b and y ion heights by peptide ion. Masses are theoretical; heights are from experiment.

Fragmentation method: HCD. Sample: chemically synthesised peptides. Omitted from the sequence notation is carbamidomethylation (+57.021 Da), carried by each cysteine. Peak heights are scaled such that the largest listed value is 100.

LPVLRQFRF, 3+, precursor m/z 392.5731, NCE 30
531.814(100) <y_8(2+)>
483.288(42) <y_7(2+)>
433.753(20) <y_6(2+)>
597.314(2) <y_4>
166.086(1) <y_1>
211.144(1) <b_2>
469.256(1) <y_3>

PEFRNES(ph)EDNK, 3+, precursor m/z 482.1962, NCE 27
261.156(100) <y_2>
592.716(70) <b_9(2+)>
609.743(42) <y_9(2+)>
227.103(41) <b_2>
674.264(31) <y_10(2+)>
147.113(17) <y_1>
535.203(17) <b_8(2+)>
387.182(14) <b_6(2+)>

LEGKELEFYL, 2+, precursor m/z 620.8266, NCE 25
946.488(100) <b_8>
295.165(48) <y_2>
998.519(39) <y_8>
1109.551(31) <b_9>
243.134(25) <b_2>
799.420(24) <b_7>
132.102(19) <y_1>
473.748(16) <b_8(2+)>
555.279(14) <b_9(2+)>
1127.562(11) <y_9>
442.234(9) <y_3>
670.377(9) <b_6>
557.293(5) <b_5>
300.155(4) <b_3>
400.213(2) <b_7(2+)>
571.276(2) <y_4>
813.403(1) <y_6>

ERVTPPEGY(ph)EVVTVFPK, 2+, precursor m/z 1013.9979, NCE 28
244.166(100) <y_2>
486.267(65) <b_4>
391.234(57) <y_3>
1541.729(53) <y_13>
669.292(36) <b_11(2+)>
1783.830(31) <b_15>
619.758(19) <b_10(2+)>
591.350(17) <y_5>
769.350(17) <b_13(2+)>
490.302(7) <y_4>
771.368(7) <y_13(2+)>
809.415(7) <b_7>
1436.646(7) <b_12>
147.113(6) <y_1>
385.219(6) <b_3>
1337.577(6) <b_11>
286.151(4) <b_2>
718.826(4) <b_12(2+)>
1218.581(4) <y_10>
1238.509(4) <b_10>
1444.676(4) <y_12>
1636.762(4) <b_14>
1642.776(4) <y_14>

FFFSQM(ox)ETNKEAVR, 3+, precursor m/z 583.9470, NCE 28
728.348(100) <y_12(2+)>
654.814(38) <y_11(2+)>
295.144(21) <b_2>
801.883(14) <y_13(2+)>
611.298(8) <y_10(2+)>
547.269(5) <y_9(2+)>
175.119(4) <y_1>
345.224(3) <y_3>
474.267(3) <y_4>
817.453(3) <y_7>
946.495(3) <y_8>
716.405(2) <y_6>
1093.531(2) <y_9>
442.213(1) <b_3>
529.245(1) <b_4>

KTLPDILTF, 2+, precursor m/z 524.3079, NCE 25
781.482(100) <b_7>
267.134(86) <y_2>
166.086(66) <y_1>
882.529(57) <b_8>
668.398(51) <b_6>
441.768(20) <b_8(2+)>
343.234(17) <b_3>
705.382(16) <y_6>
555.314(9) <b_5>
391.245(7) <b_7(2+)>
380.218(6) <y_3>
230.150(2) <b_2>
334.703(2) <b_6(2+)>
818.466(1) <y_7>

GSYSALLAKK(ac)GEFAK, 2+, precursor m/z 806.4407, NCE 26
920.520(100) <y_8>
1033.604(74) <y_9>
849.483(44) <y_7>
1146.688(43) <y_10>
551.282(34) <y_5>
721.388(34) <y_6>
734.414(27) <y_13(2+)>
652.882(25) <y_12(2+)>
365.218(23) <y_3>
579.277(22) <b_6>
147.113(19) <y_1>
218.150(17) <y_2>
609.366(17) <y_11(2+)>
1217.725(17) <y_11>
1247.663(17) <b_12>
692.361(16) <b_7>
1061.599(16) <b_10>
466.193(15) <b_5>
573.848(14) <y_10(2+)>
1304.757(14) <y_12>
1465.769(11) <b_14>
763.398(10) <b_8>
1394.731(8) <b_13>
395.156(6) <b_4>
777.930(6) <y_14(2+)>
308.124(5) <b_3>
624.335(5) <b_12(2+)>
494.261(3) <y_4>
697.869(3) <b_13(2+)>
1118.620(3) <b_11>
517.306(2) <y_9(2+)>

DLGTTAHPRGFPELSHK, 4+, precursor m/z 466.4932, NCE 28
545.618(100) <y_15(3+)>
584.317(45) <y_10(2+)>
738.889(38) <y_13(2+)>
652.847(29) <y_11(2+)>
688.365(25) <y_12(2+)>
229.118(20) <b_2>
492.928(20) <y_13(3+)>
526.611(15) <y_14(3+)>
147.113(9) <y_1>
435.567(9) <y_11(3+)>
484.288(7) <y_4>
355.695(6) <y_6(2+)>
371.204(6) <y_3>
710.383(6) <y_6>
459.246(5) <y_12(3+)>
284.172(4) <y_2>
286.140(3) <b_3>
457.740(3) <y_8(2+)>
577.291(3) <b_11(2+)>
613.330(2) <y_5>
914.473(1) <y_8>

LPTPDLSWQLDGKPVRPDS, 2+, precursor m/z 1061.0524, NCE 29
905.460(100) <y_16(2+)>
670.352(54) <y_6>
855.468(49) <y_8>
1004.510(39) <y_18(2+)>
1008.531(34) <b_18(2+)>
955.984(19) <y_17(2+)>
1266.636(17) <b_11>
1484.749(17) <y_13>
970.495(16) <y_9>
312.192(15) <b_3>
524.271(15) <b_5>
1083.579(15) <y_10>
211.144(14) <b_2>
799.420(14) <y_14(2+)>
1211.638(12) <y_11>
1397.717(12) <y_12>
902.491(11) <b_16(2+)>
1809.913(11) <y_16>
637.356(10) <b_6>
1451.753(10) <b_13>
474.231(7) <y_4>
1038.526(7) <b_9>
1597.833(6) <y_14>
724.388(5) <b_7>
742.878(4) <y_13(2+)>
910.467(4) <b_8>
1910.961(4) <y_17>
699.362(3) <y_12(2+)>
798.447(3) <y_7>
1151.609(3) <b_10>
318.130(2) <y_3>
542.293(1) <y_10(2+)>
573.299(1) <y_5>
856.934(1) <y_15(2+)>
1712.860(1) <y_15>

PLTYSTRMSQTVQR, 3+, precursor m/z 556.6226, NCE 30
729.362(100) <y_12(2+)>
785.904(36) <y_13(2+)>
678.838(21) <y_11(2+)>
211.144(13) <b_2>
597.306(10) <y_10(2+)>
312.192(4) <b_3>
175.119(3) <y_1>
553.790(2) <y_9(2+)>
718.384(2) <y_6>
503.294(1) <y_4>
849.425(1) <y_7>

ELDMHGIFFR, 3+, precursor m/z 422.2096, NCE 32
639.361(100) <y_5>
388.714(82) <y_6(2+)>
469.256(40) <y_3>
511.747(25) <y_8(2+)>
776.420(20) <y_6>
175.119(19) <y_1>
322.187(19) <y_2>
582.340(14) <y_4>
454.234(10) <y_7(2+)>
235.132(2) <y_3(2+)>
568.289(2) <y_9(2+)>

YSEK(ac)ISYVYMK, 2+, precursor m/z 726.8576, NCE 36
790.380(100) <y_6>
441.217(96) <y_3>
903.464(63) <y_7>
278.153(60) <y_2>
251.103(52) <b_2>
147.113(45) <y_1>
540.285(42) <y_4>
703.348(24) <y_5>
1073.570(22) <y_8>
550.251(16) <b_4>
1289.645(11) <y_10>
1202.613(10) <y_9>
645.326(6) <y_10(2+)>
380.145(5) <b_3>
663.335(4) <b_5>
537.289(2) <y_8(2+)>
750.367(2) <b_6>
913.430(2) <b_7>

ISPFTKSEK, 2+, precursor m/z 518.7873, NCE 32
418.729(100) <y_7(2+)>
836.451(37) <y_7>
462.245(24) <y_8(2+)>
592.330(17) <y_5>
739.398(16) <y_6>
201.123(15) <b_2>
923.483(8) <y_8>
147.113(5) <y_1>
363.187(3) <y_3>
370.203(3) <y_6(2+)>
491.282(3) <y_4>

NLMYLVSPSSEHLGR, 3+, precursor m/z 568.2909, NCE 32
882.443(100) <y_8>
441.725(98) <y_8(2+)>
969.475(95) <y_9>
485.241(79) <y_9(2+)>
228.134(60) <b_2>
1068.543(46) <y_10>
359.175(41) <b_3>
785.390(21) <y_7>
534.775(17) <y_10(2+)>
482.283(16) <y_4>
698.358(14) <y_6>
591.317(12) <y_11(2+)>
232.140(11) <y_2>
1181.627(11) <y_11>
672.849(10) <y_12(2+)>
393.199(9) <y_7(2+)>
345.224(8) <y_3>
611.326(6) <y_5>
738.369(6) <y_13(2+)>
175.119(5) <y_1>
522.238(4) <b_4>
635.322(3) <b_5>
241.645(2) <y_4(2+)>
349.683(2) <y_6(2+)>
306.167(1) <y_5(2+)>